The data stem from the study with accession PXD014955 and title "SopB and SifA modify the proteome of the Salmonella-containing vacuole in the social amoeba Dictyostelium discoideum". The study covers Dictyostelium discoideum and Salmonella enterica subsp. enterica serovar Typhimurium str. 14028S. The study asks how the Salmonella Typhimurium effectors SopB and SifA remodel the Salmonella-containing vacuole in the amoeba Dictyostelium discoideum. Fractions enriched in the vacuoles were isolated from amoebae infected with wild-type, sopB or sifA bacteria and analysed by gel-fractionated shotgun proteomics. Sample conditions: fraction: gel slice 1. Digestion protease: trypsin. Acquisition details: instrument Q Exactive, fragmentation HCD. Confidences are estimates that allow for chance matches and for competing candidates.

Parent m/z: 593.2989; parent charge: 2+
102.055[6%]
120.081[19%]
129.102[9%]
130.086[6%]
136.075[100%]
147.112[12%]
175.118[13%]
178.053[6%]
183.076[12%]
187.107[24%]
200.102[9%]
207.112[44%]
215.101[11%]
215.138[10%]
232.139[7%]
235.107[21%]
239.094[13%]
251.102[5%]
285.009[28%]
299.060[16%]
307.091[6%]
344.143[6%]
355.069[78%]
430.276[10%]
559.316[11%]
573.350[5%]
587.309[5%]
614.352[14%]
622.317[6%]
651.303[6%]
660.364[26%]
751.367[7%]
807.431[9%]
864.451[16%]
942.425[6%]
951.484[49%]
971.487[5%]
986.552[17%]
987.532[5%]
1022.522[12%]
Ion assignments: 175.12 is y1 +R, 232.14 is y2 +G, 430.28 is y4 +VV, 559.32 is y5 +E, 660.36 is y6 +T, 807.43 is y7 +F, 864.45 is y8 +G, 951.48 is y9 +S, 1022.52 is y10 +A, 235.11 is b2 +YA, 207.11 is a2, 102.06 is imm(E), 120.08 is imm(F), 136.08 is imm(Y)
Interpretation: YASGFTEVVGR, 0.99
Mods: none
Molecular formula: C53H80N14O17
Precursor error: +0.6 ppm
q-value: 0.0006
From protein: ABC transporter A family member 3 (abcA3, Q54BT5)
Neutral mass: 1184.583 Da
Stretches of unproven order: none